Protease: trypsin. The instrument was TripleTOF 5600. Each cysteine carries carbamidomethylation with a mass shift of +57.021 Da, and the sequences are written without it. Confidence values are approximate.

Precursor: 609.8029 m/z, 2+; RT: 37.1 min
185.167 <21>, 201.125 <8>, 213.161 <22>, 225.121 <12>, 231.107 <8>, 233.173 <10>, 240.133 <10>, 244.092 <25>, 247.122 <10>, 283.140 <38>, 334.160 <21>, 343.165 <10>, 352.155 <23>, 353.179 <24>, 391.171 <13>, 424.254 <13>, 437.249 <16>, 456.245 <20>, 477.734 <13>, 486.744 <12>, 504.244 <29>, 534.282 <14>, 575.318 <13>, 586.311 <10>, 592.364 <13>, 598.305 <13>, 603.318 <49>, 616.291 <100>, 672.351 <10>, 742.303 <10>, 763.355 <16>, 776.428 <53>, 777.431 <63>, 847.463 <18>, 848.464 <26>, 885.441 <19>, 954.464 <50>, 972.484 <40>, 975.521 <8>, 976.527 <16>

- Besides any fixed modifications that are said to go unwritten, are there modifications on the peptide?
  None to report.

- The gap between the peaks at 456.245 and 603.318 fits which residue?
  The two peaks differ by 147.073; this matches phenylalanine (F), residue mass 147.068.

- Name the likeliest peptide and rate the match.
  * LVDQFPGQSID 0.99

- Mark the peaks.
  185.167: a2 | 213.161: b2 | 283.140: internal PGQ | 334.160: y3 | 456.245: b4 | 575.318: a5 | 603.318: b5 | 616.291: y6 | 763.355: y7 | 885.441: b8 | 954.464: b9-H2O | 972.484: b9